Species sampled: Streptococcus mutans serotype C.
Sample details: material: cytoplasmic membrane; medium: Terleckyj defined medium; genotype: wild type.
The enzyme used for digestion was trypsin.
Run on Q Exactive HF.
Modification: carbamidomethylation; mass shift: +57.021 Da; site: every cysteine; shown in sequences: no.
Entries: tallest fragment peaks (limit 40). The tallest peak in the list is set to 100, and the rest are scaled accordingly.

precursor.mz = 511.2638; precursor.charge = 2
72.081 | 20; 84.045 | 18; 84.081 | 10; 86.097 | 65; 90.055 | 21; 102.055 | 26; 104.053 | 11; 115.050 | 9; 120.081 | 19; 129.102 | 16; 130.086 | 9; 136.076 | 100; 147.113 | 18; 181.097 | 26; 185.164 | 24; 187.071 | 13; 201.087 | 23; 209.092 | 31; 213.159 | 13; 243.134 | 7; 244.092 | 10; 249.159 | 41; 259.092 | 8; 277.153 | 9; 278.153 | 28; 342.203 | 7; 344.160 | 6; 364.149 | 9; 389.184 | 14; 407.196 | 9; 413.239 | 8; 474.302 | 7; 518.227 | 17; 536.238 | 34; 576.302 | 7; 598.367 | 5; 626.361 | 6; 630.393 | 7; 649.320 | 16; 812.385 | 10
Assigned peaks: y1 at 90.055, b2 at 213.159, b3 at 342.203, b4 at 413.239, b5 at 576.302, y2-H2O at 201.087, a2 at 185.164, internal GGE at 244.092, internal EAY at 364.149, Imm-V at 72.081, Imm-E-H2O at 84.045, Imm-L/I at 86.097, Imm-E at 102.055, Imm-Y at 136.076
Assignment: VIEAYLGGEA
Estimated probability: 99%
Elemental formula: C46H72N10O16
Theoretical neutral mass: 1020.5128 Da
Error: +0.3 ppm
Bond coverage: 5 of 9
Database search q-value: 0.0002
Protein match: ABC transporter ATP-binding protein (IGS65_000435, A0AAX1K376)
Measured neutral mass: 1020.513 Da
Order not shown by the fragments: V1-I2, L6-E9